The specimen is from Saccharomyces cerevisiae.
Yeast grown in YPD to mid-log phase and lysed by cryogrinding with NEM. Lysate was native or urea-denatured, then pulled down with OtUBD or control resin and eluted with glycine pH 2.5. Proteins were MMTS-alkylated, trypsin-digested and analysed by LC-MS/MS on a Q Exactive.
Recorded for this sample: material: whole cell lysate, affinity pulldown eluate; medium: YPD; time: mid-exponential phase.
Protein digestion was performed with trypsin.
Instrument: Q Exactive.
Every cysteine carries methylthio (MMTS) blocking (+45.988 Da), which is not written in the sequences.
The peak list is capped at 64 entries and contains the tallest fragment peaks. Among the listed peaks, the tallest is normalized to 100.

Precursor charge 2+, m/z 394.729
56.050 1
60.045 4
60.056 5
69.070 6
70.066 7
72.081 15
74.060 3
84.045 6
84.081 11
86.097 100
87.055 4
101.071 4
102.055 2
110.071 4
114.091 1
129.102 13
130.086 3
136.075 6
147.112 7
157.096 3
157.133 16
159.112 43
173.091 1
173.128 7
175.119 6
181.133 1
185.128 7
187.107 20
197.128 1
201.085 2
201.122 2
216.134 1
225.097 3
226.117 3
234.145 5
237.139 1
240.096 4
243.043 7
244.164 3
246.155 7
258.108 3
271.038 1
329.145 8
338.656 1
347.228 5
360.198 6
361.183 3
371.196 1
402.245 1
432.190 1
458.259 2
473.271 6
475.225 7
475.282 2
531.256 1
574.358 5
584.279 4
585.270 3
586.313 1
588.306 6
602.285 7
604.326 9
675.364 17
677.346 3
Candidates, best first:
1) IAEQISK	50%
2) LAEQISK	50%
What each peak is, taking the likeliest candidate:
immonium L/I 86.097
y(6) 675.364
a(2) 157.133
y(1)-H2O 129.102
immonium K-NH3 84.081
y(5) 604.326
AEQ internal 329.145
y(1) 147.112
b(2) 185.128
immonium E-H2O 84.045
y(3) 347.228
y(2) 234.145
immonium S 60.045
immonium Q 101.071
y(1)-NH3 130.086
immonium E 102.055
y(4) 475.282
y(4)-NH3 458.259
y(5)-H2O 586.313
y(2)-H2O 216.134